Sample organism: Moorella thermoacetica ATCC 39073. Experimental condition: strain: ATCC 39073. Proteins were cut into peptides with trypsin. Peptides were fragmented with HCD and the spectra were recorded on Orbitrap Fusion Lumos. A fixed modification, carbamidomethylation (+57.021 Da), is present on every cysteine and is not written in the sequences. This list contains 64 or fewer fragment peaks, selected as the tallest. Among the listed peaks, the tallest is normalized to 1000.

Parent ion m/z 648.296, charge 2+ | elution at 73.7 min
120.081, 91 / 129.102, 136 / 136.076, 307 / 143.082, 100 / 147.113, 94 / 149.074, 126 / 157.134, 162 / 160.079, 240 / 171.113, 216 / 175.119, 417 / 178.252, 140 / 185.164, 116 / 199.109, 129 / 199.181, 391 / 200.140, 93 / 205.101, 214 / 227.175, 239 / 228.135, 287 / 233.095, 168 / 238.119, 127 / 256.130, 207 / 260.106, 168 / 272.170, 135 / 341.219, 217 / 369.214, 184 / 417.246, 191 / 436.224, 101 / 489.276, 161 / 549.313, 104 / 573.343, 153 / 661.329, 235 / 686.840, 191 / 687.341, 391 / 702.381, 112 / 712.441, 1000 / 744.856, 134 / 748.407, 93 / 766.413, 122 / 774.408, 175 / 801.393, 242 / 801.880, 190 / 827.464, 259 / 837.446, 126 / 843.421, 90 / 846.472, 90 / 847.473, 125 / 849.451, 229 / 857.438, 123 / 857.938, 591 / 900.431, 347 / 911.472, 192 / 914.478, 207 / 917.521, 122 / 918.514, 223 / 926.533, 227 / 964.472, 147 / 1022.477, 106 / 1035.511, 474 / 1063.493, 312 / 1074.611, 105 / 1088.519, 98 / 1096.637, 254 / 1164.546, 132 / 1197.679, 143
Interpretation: MTYGMYLASMK [90%]
Modified residues: none
Calculated mass: 1294.5760 Da
Share of listed intensity explained: 15%
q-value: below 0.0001
Order taken from the database: M5-Y6, A8-M10
Annotated peaks:
  147.113 y1
  436.224 y4
  549.313 y5
  843.421 y7
  900.431 y8
  1063.493 y9
  1164.546 y10
  233.095 b2
  129.102 y1-H2O
  205.101 a2
  136.076 imm. Y
Probably mixed in: MQADFEGVLER, 2+, precursor 647.81. Ions: y1 175.119, b2 260.106, y3 417.246, y6 702.381, y7 849.451, y8 964.472, y9 1035.511